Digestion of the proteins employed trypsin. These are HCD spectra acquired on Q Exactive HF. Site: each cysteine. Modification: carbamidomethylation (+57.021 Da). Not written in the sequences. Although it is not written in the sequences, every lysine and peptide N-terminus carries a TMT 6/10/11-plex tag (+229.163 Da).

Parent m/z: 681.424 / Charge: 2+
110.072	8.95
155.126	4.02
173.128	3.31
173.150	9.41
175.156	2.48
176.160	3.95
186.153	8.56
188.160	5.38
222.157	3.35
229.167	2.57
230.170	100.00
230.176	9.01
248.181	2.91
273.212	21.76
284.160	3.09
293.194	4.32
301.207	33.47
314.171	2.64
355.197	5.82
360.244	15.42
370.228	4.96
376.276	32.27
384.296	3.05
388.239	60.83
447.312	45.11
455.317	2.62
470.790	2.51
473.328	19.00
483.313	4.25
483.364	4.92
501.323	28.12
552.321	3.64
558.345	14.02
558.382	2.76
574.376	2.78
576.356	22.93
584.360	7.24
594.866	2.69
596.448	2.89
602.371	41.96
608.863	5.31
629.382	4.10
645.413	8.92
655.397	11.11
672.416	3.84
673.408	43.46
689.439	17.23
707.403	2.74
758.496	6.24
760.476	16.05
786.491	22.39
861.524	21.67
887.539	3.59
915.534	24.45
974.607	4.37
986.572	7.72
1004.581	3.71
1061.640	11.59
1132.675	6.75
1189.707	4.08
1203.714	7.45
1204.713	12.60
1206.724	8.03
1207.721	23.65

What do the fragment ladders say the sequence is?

The precursor m/z of 681.424 at charge 2+ translates to a neutral mass of 1360.833 Da.

y series | from C-terminus | start H2O + H+ (19.018):
y1 376.276: +357.258 = K(+229.16)
y2 447.312: +71.036 = A
y3 576.356: +129.044 = E
y4 689.439: +113.083 = L/I
y5 760.476: +71.037 = A
y6 861.524: +101.048 = T
y7 974.607: +113.083 = L/I
y8 1061.640: +87.033 = S
Subtracting the last y ion from MH+: 300.20 = A with the terminal +229.16

Here is the b series, read from the N-terminus and starting from a proton (1.007):
b1 301.207: +300.200 = A with the terminal +229.16
b2 388.239: +87.032 = S
b3 501.323: +113.084 = L/I
b4 602.371: +101.048 = T
b5 673.408: +71.037 = A
b6 786.491: +113.083 = L/I
b7 915.534: +129.043 = E
b8 986.572: +71.038 = A
Spacing between the final b ion and MH+ minus water: 357.26 = K(+229.16)

The peptide ASITALEAK is the match, with a theoretical mass of 1360.833 Da. The ladders do not distinguish L from I.

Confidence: confident
Labelled peaks:
cleaved tag 230.17
a1 273.21
b1 301.21
internal ALE 314.17
a2 360.24
b2-H2O 370.23
y1 376.28
b2 388.24
y2 447.31
a3 473.33
b3-H2O 483.31
b3 501.32
y3-H2O 558.35
a4 574.38
y3 576.36
b4-H2O 584.36
b4 602.37
a5 645.41
b5-H2O 655.40
precursor-H2O++ 672.42
b5 673.41
y4 689.44
a6 758.50
y5 760.48
b6 786.49
y6 861.52
a7 887.54
b7 915.53
y7 974.61
b8 986.57
y8 1061.64